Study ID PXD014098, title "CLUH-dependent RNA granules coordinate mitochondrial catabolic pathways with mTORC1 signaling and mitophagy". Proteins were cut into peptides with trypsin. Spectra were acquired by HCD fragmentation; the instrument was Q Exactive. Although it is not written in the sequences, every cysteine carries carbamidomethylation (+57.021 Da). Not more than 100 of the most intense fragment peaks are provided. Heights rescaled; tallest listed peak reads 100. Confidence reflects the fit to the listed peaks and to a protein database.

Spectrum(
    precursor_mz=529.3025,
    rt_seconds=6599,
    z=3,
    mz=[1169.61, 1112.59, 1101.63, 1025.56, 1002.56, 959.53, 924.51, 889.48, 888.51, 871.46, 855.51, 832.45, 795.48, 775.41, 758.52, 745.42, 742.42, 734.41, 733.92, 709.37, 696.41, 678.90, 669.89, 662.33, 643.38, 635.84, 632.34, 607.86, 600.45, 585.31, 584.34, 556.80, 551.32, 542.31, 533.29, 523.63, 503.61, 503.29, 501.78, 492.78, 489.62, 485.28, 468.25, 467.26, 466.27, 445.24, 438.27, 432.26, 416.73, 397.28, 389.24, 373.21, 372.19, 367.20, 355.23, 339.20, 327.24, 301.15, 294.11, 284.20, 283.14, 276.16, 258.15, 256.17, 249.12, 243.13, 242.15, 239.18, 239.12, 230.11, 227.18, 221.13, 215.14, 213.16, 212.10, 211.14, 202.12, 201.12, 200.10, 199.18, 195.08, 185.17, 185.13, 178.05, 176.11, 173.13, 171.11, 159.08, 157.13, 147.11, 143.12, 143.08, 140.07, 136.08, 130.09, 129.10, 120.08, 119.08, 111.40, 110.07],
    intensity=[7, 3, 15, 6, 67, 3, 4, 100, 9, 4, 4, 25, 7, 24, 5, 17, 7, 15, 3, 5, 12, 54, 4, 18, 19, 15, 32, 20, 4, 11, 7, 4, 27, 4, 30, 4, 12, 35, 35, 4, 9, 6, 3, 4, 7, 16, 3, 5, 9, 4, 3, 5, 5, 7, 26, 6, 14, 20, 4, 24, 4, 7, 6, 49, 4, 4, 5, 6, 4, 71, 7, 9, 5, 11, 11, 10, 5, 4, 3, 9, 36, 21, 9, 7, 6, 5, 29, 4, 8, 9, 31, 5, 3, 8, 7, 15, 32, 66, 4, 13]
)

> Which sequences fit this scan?
TQAALVLGSLEARKE (prob. 99%)

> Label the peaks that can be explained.
y2	276.16
y3	432.26
y5	632.34
y6	745.42
y6^2	373.21
y7	832.45
y7^2	416.73
y8	889.48
y8^2	445.24
y9	1002.56
y9^2	501.78
y10	1101.63
y10^2	551.32
y11^2	607.86
y12^2	643.38
y13^2	678.90
b2	230.11
b3	301.15
b4	372.19
b6	584.34
y2-18	258.15
y4-18	485.28
y8-18	871.46
y9-18^2	492.78
y10-18^2	542.31
y13-18^2	669.89
y14-18^2	733.92
y14-17^2	734.41
b2-18	212.10
b3-18	283.14
b5-18	467.26
b5-17	468.25
a2	202.12
p-17^3	523.63
int. AA	143.08
int. AL-28	157.13
int. SL-28	173.13
int. AL	185.13
int. LV-28	185.17
int. QA	200.10
int. SL	201.12
int. LV	213.16
int. LE-28	215.14
int. LE	243.13
int. AAL	256.17
int. AALV	355.23
Probable second peptide in the scan: VAIIEPGGFR (2+, m/z 529.80): b2 171.11, b3 284.20, b4 397.28, y5 533.29, y6 662.33, y7 775.41, y9 959.53